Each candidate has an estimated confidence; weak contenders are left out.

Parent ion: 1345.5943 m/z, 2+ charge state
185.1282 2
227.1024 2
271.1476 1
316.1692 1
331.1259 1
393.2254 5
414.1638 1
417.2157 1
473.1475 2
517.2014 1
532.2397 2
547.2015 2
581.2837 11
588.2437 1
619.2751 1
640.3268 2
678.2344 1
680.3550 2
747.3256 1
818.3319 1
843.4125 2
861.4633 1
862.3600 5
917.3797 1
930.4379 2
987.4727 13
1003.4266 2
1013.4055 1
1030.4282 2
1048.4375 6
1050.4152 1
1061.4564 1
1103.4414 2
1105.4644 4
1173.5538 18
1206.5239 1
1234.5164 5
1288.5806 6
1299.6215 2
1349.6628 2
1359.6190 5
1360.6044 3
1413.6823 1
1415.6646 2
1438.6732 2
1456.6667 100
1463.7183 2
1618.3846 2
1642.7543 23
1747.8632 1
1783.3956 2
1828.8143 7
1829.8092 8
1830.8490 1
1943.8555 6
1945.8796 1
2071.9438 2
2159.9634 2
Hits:
* ALMTDSQDWWPADWGSYVGMFAR (almost certain)
Mods: none; Calculated monoisotopic mass: 2689.1730 Da; Explained intensity: 83%; Backbone bonds with an ion: 18 of 22; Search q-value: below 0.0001; From protein: Catalase-peroxidase (katG, A1B4Z0); Position in protein: 73-95; Taxon: Paracoccus denitrificans; Observed mass: 2689.174 Da
Interpreted peaks: b2 185.1282; b3 316.1692; internal DSQ 331.1259; y3 393.2254; b4 417.2157; internal SQDW 517.2014; b5 532.2397; y5 581.2837; b6 619.2751; y6 680.3550; b7 747.3256; y7 843.4125; b8 862.3600; y8 930.4379; y9 987.4727; b9-18 1030.4282; b9 1048.4375; y10 1173.5538; a10 1206.5239; b10 1234.5164; y11 1288.5806; y12 1359.6190; y13-18 1438.6732; y13 1456.6667; y14 1642.7543; y15 1828.8143; y15 isotope 1829.8092; y16 1943.8555; y17 2071.9438

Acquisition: The sample material stems from Paracoccus denitrificans SD1. The proteins had been digested by trypsin. Spectra from Orbitrap Exploris 480, fragmentation method HCD.